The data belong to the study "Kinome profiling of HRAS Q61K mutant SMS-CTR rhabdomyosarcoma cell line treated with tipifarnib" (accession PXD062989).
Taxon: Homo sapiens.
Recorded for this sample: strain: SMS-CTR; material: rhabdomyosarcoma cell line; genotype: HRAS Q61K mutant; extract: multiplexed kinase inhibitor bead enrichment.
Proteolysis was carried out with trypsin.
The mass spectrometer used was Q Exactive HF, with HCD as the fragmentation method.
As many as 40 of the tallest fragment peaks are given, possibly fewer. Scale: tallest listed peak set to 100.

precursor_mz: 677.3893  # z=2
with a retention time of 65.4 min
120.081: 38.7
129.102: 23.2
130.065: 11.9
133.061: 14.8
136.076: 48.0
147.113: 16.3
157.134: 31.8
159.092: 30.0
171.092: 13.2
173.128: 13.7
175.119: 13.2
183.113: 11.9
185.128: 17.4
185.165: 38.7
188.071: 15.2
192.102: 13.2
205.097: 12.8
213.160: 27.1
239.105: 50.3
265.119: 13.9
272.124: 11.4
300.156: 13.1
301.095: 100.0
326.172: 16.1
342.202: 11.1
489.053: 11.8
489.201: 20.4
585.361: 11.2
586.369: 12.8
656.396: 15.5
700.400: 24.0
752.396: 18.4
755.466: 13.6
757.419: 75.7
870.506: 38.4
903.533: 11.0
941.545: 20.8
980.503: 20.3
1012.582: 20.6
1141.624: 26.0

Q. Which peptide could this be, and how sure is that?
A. LVEAALGPEVLSR
Confidence in the match: 99%

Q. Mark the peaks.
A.
757.419	y7
185.165	a2
870.506	y8
213.160	b2
1141.624	y11
700.400	y6
941.545	y9
1012.582	y10
326.172	PEV internal
175.119	y1
300.156	VEA internal
272.124	EAA internal
342.202	b3

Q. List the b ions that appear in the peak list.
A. b2 and b3.

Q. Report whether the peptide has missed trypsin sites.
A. No missed sites.

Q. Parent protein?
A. Telomere length regulation protein TEL2 homolog (TELO2, Q9Y4R8), residues 271 to 283.

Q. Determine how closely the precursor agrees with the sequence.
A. The expected m/z is 677.3905, making the error -1.7 ppm.